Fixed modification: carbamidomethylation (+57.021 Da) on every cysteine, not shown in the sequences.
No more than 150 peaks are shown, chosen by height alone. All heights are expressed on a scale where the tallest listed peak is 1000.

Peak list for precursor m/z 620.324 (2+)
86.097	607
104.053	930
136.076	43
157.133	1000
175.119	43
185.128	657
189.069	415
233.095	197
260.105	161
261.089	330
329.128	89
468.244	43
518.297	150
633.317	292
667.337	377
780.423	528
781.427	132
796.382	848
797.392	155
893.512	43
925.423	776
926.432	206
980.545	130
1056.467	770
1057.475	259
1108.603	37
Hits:
  MGASILAQTYGK - 0.99
Formula: C54H90N14O17S | Explained intensity: 38% | Cleavages seen: 7 of 11 | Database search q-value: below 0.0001 | Source protein: Phosphoribosylformylglycinamidine synthase (purL, Q88P16) | Residues: 838-849 | Protein's organism: Pseudomonas putida | Neutral mass: 1238.633 Da
Fragment ions: 468.24 = y4 | 667.34 = y6 | 780.42 = y7 | 893.51 = y8 | 980.55 = y9 | 1108.60 = y11 | 189.07 = b2 | 260.11 = b3 | 329.13 = b4-H2O | 86.10 = imm. L/I | 104.05 = imm. M | 136.08 = imm. Y | 781.43 = y7 isotope
Looks chimeric with: ALMEYDETLR (2+), giving 175.12 = y1 | 185.13 = b2 | 633.32 = y5 | 796.38 = y6 | 925.42 = y7 | 1056.47 = y8

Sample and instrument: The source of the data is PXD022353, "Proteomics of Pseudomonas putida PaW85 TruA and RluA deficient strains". Organism: Pseudomonas putida KT2440. The sample: strain: PaW85 (KT2440 isogenic); material: whole cells; genotype: wild type; medium: M9 glucose + casamino acids; time: mid-log phase. Digestion was done with trypsin. Run on LTQ Orbitrap XL.